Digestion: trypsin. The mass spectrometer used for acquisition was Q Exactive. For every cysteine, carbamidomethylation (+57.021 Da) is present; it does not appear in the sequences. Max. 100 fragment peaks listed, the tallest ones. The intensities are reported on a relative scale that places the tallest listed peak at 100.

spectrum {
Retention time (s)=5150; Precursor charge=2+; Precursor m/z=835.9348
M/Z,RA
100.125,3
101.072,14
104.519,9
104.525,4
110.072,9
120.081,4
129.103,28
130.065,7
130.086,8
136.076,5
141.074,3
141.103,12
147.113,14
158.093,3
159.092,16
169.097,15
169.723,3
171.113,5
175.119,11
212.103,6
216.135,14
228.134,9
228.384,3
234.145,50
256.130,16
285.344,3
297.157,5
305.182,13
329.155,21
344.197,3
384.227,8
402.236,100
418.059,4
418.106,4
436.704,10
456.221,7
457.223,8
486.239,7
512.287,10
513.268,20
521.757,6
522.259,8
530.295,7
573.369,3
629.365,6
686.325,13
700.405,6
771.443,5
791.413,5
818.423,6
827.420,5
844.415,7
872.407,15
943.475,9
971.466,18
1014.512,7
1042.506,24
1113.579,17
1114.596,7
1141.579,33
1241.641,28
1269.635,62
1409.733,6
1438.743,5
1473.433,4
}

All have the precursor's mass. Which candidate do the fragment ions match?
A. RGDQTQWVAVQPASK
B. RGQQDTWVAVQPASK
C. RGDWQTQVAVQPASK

RGDQTQWVAVQPASK, choice A. Count the b and y ions that match: 18 for A, 16 for B and 16 for C.

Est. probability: 0.99
What each peak is:
147.113	y1
234.145	y2
305.182	y3
402.236	y4
530.295	y5
629.365	y6
700.405	y7
329.155	b3
457.223	b4
686.325	b6
872.407	b7
436.704	b7 2+
971.466	b8
486.239	b8 2+
1042.506	b9
521.757	b9 2+
1141.579	b10
1269.635	b11
129.103	y1-H2O
130.086	y1-NH3
216.135	y2-H2O
384.227	y4-H2O
512.287	y5-H2O
513.268	y5-NH3
943.475	a8
1014.512	a9
1113.579	a10
1241.641	a11
827.420	precursor-NH3 2+
141.103	internal PA-CO
169.097	internal PA
171.113	internal VA
228.134	internal VQ
256.130	internal PAS
297.157	internal QPA
101.072	imm. Q
159.092	imm. W
522.259	b9 2+ 13C